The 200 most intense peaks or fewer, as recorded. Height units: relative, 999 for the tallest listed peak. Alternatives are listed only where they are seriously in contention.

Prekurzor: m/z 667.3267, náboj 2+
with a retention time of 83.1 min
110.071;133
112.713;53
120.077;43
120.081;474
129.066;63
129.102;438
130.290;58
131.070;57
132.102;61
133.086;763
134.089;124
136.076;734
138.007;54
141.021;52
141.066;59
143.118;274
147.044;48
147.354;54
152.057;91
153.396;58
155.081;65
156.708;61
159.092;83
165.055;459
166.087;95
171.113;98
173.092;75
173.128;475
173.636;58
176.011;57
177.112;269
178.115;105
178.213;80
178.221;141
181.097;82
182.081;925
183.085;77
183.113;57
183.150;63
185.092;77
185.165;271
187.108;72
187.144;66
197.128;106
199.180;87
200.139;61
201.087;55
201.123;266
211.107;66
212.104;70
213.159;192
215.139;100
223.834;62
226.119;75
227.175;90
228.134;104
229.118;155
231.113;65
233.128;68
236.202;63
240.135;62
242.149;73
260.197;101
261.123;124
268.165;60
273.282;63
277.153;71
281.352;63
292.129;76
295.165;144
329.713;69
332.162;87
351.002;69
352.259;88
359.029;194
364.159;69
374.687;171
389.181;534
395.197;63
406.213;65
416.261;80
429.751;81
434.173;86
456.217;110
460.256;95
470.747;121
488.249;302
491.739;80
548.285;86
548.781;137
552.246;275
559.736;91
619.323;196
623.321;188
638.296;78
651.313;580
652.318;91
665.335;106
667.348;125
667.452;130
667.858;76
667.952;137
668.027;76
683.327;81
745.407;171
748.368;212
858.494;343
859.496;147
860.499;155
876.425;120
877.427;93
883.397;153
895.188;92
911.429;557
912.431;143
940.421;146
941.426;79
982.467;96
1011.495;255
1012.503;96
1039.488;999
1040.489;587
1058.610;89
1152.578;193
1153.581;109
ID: VPYQYPYAGLY (0.95)
Calculated mass: 1332.6390 Da
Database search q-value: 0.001
From protein: Pleckstrin homology domain-containing family B member 2 (PLEKHB2, Q96CS7)
Precursor neutral mass: 1332.639 Da
Marked peaks:
| m/z | ion |
|---|---|
| 1039.488 | b(9)+ |
| 182.081 | y(1)+ |
| 136.076 | immonium Y |
| 1040.489 | b(9)+ M+1 |
| 651.313 | b(5)+ |
| 911.429 | b(7)+ |
| 389.181 | int(PYQ) |
| 488.249 | b(4)+ |
| 552.246 | int(PYQY) |
| 1011.495 | a(9)+ |
| 748.368 | b(6)+ |
| 1152.578 | b(10)+ |
| 623.321 | a(5)+ |
| 295.165 | y(2)+ |
| 912.431 | b(7)+ M+1 |
| 1153.581 | b(10)+ M+1 |
| 197.128 | b(2)+ |
| 982.467 | b(8)+ |
| 1012.503 | a(9)+ M+1 |
| 460.256 | a(4)+ |
| 652.318 | b(5)+ M+1 |
| 332.162 | int(PYA) |
| 183.085 | y(1)+ M+1 |
| 292.129 | int(YAG) |
| 242.149 | int(AGL) |
| 277.153 | y(2)-H2O+ |

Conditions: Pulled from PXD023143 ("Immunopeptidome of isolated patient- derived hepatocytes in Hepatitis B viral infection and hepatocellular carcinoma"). The sample was obtained from Homo sapiens. HLA-I immunoprecipitation from isolated hepatocytes; peptides eluted with 0.15% TFA, 10 kDa filtered, C18/HLB desalted; nanoLC (50 cm C18, 2 h gradient) on Orbitrap Fusion Lumos, positive mode, DDA with HCD fragmentation. Experimental condition: extract: HLA-I bound peptides (immunoprecipitation). Proteolytic digestion was not part of the sample preparation. The instrument in this experiment was Orbitrap Fusion Lumos; ions were fragmented by HCD.